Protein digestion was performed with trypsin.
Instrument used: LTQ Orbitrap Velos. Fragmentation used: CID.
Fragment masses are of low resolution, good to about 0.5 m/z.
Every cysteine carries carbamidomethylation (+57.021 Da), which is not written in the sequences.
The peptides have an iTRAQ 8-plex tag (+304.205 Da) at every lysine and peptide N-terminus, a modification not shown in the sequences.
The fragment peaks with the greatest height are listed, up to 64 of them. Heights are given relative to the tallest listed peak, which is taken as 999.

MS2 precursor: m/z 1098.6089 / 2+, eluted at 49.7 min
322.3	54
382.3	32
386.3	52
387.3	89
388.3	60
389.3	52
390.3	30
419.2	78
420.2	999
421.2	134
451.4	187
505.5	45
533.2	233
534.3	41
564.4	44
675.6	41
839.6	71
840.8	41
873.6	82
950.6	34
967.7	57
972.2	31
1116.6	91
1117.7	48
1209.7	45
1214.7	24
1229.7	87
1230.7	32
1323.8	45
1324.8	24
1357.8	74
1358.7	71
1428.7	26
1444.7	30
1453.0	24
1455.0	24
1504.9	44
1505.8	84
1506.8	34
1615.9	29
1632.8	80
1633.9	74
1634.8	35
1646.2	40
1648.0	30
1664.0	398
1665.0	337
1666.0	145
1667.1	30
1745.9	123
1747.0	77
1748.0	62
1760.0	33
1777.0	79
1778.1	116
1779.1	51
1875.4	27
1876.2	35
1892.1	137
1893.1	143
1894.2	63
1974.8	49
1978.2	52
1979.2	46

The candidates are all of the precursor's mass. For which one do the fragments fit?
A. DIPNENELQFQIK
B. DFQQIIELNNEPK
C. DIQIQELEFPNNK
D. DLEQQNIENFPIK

Final answer: A, DIPNENELQFQIK.

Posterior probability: 99%
Fragment matches: b1 (420.2) | b1 isotope (421.2) | y1 (451.4) | a2 (505.5) | b2 (533.2) | b2 isotope (534.3) | y2 (564.4) | y3-NH3 (675.6) | y4 (839.6) | b5 (873.6) | y5-NH3 (950.6) | y5 (967.7) | b7 (1116.6) | b7 isotope (1117.7) | y7 (1209.7) | b8 (1229.7) | b8 isotope (1230.7) | y8 (1323.8) | y8 isotope (1324.8) | b9 (1357.8) | b9 isotope (1358.7) | b10 (1504.9) | b11-NH3 (1615.9) | b11 (1632.8) | b11 isotope (1633.9) | y11 (1664.0) | y11 isotope (1665.0) | b12 (1745.9) | b12 isotope (1747.0) | y12-NH3 (1760.0) | y12 (1777.0)